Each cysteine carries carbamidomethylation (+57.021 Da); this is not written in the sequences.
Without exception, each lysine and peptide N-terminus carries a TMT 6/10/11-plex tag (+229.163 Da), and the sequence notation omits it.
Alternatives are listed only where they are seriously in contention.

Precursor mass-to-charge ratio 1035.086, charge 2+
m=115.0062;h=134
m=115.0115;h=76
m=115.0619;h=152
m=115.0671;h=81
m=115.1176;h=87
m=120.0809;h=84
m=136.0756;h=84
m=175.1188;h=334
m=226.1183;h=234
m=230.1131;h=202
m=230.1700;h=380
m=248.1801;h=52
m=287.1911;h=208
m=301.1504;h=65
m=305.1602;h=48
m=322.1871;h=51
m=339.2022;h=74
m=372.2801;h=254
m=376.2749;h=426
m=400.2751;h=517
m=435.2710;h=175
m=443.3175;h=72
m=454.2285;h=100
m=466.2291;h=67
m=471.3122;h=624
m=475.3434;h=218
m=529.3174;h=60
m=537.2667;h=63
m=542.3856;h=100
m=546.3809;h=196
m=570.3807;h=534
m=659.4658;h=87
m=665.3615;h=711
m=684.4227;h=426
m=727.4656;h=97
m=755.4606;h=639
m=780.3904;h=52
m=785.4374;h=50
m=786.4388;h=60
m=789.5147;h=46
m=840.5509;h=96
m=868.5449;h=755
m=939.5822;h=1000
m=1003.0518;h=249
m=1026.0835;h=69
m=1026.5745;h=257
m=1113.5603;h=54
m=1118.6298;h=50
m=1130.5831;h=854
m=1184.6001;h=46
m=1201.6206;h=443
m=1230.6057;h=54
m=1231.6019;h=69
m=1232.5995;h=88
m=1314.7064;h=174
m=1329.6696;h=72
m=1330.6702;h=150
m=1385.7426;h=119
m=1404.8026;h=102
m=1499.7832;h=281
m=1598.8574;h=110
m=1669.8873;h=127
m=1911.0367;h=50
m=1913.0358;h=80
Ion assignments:
| m/z | ion |
|---|---|
| 120.0809 | imm(F) |
| 175.1188 | y(1) |
| 226.1183 | int(APG) |
| 230.1700 | tag ion |
| 287.1911 | b(1) |
| 305.1602 | y(2)-NH3 |
| 322.1871 | y(2) |
| 339.2022 | int(IAPG) |
| 372.2801 | a(2) |
| 400.2751 | b(2) |
| 435.2710 | y(3) |
| 443.3175 | a(3) |
| 466.2291 | int(PGPVD) |
| 471.3122 | b(3) |
| 542.3856 | a(4) |
| 570.3807 | b(4) |
| 665.3615 | y(5) |
| 684.4227 | b(5) |
| 727.4656 | a(6) |
| 755.4606 | b(6) |
| 780.3904 | y(6) |
| 840.5509 | a(7) |
| 868.5449 | b(7) |
| 939.5822 | b(8) |
| 1026.0835 | parent-H2O++ |
| 1026.5745 | parent-NH3++ |
| 1113.5603 | y(10)-NH3 |
| 1130.5831 | y(10) |
| 1184.6001 | y(11)-NH3 |
| 1201.6206 | y(11) |
| 1314.7064 | y(12) |
| 1385.7426 | y(13) |
| 1404.8026 | b(13) |
| 1499.7832 | y(14) |
| 1598.8574 | y(15) |
| 1669.8873 | y(16) |
Peptide: GIAVNAIAPGPVDTELFR - 99%
Modified residues: only the fixed ones
Elemental formula: C91[13C]4H154N23[15N]O27
Theoretical neutral mass: 2068.1520 Da
Matched intensity: 77%
Backbone bonds with an ion: 13 of 17
Neutral mass: 2068.157 Da
Stretches of unproven order: P9-V12, T14-E15

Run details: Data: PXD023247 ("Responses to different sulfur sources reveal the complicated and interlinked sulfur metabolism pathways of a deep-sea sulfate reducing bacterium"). The origin of the sample is Oceanidesulfovibrio marinus. Peptides were generated by digestion with trypsin. Setup: Q Exactive Plus, HCD.